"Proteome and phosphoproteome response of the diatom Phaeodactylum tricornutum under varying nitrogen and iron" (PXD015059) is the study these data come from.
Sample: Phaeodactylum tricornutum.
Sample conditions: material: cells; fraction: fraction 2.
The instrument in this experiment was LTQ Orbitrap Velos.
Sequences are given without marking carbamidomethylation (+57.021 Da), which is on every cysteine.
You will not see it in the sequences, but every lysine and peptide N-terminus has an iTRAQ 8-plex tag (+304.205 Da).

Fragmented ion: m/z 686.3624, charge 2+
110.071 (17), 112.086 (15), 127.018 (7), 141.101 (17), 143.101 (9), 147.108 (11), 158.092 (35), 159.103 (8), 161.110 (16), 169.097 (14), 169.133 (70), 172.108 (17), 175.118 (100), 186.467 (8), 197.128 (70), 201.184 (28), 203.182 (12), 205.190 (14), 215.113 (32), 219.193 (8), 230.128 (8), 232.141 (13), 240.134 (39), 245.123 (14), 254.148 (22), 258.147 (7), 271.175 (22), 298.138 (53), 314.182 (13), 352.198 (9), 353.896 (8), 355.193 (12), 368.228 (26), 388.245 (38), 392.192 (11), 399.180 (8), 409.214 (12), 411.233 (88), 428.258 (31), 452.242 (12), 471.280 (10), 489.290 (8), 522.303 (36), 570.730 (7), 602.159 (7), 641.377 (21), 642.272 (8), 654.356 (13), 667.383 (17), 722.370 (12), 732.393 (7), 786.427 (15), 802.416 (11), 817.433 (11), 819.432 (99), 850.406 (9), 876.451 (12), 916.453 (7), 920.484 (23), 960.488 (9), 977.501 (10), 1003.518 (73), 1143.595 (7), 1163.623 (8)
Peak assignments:
y1 +R 175.12
y3 +FS 409.21
y4 +I 522.30
y6 +AE 722.37
y7 +P 819.43
y8 +T 920.48
b1 +M[Oxidation] 452.24
b5 850.41
y1-NH3 158.09
y2-NH3 245.12
y3-NH3 392.19
y7-NH3 802.42
b2-CH4SO 489.29
b5-CH4SO 786.43
p-CH4SO++ 654.36
PAE internal 298.14
TPAE internal 399.18
immonium R-NH3 112.09
Proposed sequence: M[Oxidation]TPAEIFSR (confidence 99%)
Mods: oxidation on M1
Chemical formula: C53[13C]7H98N15[15N]O18S
Error: -5.0 ppm
Bonds covered: 6 of 8
Observed mass: 1370.710 Da
Stretches of unproven order: A4-E5, F7-S8